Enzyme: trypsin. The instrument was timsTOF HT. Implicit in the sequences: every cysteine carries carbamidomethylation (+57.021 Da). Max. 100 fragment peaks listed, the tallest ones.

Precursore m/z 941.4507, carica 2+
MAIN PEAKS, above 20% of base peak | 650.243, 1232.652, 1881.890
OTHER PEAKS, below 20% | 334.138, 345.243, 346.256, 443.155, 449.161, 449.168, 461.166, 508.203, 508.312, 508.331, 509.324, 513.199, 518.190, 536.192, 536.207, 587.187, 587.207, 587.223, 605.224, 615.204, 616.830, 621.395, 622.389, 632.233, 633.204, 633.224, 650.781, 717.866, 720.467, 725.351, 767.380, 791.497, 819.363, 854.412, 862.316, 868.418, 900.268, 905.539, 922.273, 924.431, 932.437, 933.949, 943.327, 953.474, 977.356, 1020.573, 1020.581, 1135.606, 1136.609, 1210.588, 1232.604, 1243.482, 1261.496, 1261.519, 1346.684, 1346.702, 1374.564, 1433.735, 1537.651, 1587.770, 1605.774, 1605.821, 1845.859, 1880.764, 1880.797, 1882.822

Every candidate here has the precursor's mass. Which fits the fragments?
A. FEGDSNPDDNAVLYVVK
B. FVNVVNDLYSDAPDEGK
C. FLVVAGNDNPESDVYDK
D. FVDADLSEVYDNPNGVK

FEGDSNPDDNAVLYVVK, candidate A. Matched b and y ions: 22 for A, 0 for B, 0 for C and 1 for D.

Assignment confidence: confident, 99%
Peak labels: 1881.890 precursor | 1232.652 y11 | 650.243 b6 | 508.312 y4 | 1605.774 y15 | 621.395 y5 | 932.437 precursor-H2O 2+ | 1346.702 y12 | 1537.651 b14 | 632.233 b6-H2O | 616.830 y11 2+ | 633.224 b6-NH3 | 720.467 y6 | 1587.770 y15-H2O | 449.168 b4 | 905.539 y8 | 977.356 b9 | 1261.496 b12 | 536.192 b5 | 518.190 b5-H2O | 1243.482 b12-H2O | 1020.573 y9 | 862.316 b8 | 345.243 y3 | 791.497 y7 | 508.203 a5 | 1374.564 b13 | 1136.609 y10 isotope | 334.138 b3 | 1433.735 y13 | 1135.606 y10